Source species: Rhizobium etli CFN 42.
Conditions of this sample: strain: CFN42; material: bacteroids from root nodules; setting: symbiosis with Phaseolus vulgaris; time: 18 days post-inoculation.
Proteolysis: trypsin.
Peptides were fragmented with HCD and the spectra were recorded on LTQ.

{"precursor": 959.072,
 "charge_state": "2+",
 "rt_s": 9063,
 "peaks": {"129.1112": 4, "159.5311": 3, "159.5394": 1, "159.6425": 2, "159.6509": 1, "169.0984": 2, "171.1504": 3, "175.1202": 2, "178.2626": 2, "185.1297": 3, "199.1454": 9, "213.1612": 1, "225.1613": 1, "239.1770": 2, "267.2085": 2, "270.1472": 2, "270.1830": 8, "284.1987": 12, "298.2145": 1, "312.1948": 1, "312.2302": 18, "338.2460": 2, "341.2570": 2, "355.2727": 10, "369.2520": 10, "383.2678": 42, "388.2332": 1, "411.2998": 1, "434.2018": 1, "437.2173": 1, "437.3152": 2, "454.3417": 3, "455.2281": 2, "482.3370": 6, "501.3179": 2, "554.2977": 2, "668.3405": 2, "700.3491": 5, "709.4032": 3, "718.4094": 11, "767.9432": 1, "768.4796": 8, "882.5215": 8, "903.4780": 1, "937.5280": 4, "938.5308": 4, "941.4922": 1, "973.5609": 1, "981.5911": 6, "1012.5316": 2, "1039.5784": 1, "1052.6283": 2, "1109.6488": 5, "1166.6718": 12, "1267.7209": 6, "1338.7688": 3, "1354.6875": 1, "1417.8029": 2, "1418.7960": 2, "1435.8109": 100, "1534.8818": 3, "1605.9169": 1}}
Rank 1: VVIAVPATGGAVNPAVLAAAR, secure
Mods: none
Chemical formula: C86H149N25O24
Monoisotopic mass: 1916.1207 Da
Intensity explained: 80%
Bonds covered: 15 of 20
Organism: Rhizobium etli
Observed mass: 1916.129 Da
Order not shown by the fragments: P14-V16
Annotated peaks:
| m/z | ion |
|---|---|
| 169.10 | int(PA) |
| 171.15 | a2 |
| 175.12 | y1 |
| 185.13 | int(IA) |
| 199.15 | b2 |
| 213.16 | int(VI) |
| 270.15 | int(PAT) |
| 284.20 | int(VIA) |
| 312.23 | b3 |
| 355.27 | a4 |
| 383.27 | b4 |
| 388.23 | y4 |
| 454.34 | a5 |
| 455.23 | int(PATGGA) |
| 482.34 | b5 |
| 501.32 | y5 |
| 709.40 | y16-H2O++ |
| 718.41 | y16++ |
| 767.94 | y17++ |
| 768.48 | y8 |
| 882.52 | y9 |
| 981.59 | y10 |
| 1052.63 | y11 |
| 1109.65 | y12 |
| 1166.67 | y13 |
| 1267.72 | y14 |
| 1338.77 | y15 |
| 1417.80 | y16-H2O |
| 1418.80 | y16-NH3 |
| 1435.81 | y16 |
| 1534.88 | y17 |
| 1605.92 | y18 |